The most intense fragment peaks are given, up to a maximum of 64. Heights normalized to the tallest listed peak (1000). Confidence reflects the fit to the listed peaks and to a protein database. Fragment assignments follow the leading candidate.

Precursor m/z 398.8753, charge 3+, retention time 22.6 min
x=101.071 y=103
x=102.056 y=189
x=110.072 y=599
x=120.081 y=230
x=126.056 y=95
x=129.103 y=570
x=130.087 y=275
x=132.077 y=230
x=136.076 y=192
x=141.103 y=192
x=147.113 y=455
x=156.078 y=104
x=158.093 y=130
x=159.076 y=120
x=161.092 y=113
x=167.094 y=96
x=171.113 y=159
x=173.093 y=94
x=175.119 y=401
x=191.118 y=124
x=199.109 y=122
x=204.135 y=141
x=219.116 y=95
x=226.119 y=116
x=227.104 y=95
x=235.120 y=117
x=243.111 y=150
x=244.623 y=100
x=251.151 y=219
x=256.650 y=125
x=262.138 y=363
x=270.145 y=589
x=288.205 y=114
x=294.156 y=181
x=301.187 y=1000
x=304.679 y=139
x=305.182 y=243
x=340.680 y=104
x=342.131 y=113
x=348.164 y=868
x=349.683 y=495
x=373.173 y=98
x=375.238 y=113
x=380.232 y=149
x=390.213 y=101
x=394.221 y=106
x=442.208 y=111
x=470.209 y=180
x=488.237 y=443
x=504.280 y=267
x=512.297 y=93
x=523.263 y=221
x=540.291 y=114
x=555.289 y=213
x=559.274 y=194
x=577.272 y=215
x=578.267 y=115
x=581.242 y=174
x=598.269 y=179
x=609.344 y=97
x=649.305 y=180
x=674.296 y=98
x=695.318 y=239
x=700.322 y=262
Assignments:
m/z 147.113: y1
m/z 262.138: y2
m/z 488.237: y4
m/z 244.623: y4++
m/z 559.274: y5
m/z 394.221: b3
m/z 523.263: b4
m/z 129.103: y1-H2O
m/z 130.087: y1-NH3
m/z 373.173: y3-H2O
m/z 342.131: int. PED
m/z 102.056: imm. E
m/z 110.072: imm. H
Assignment: K[+57.0215]AHEIAPEDK, probability 45% or KAH[+57.0215]EIAPEDK, probability 25%
Same sequence; the site is what is uncertain.

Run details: A survey of the proteomes of about 100 taxonomically diverse organisms from all kingdoms of life (bacteria, archaea, protists, fungi, plants, animals), measured with one standardized workflow using a microstructured chromatography column. Eukaryotic digests were split into 8 high-pH reversed-phase fractions, while prokaryotes were measured as single runs. The data are used to compare proteome composition across species and to train peptide property prediction. Conditions of this sample: organism: Gallus gallus; fraction: high-pH fraction 7. Enzyme used for proteolysis: trypsin. The spectra come from Q Exactive, and fragmentation was by HCD.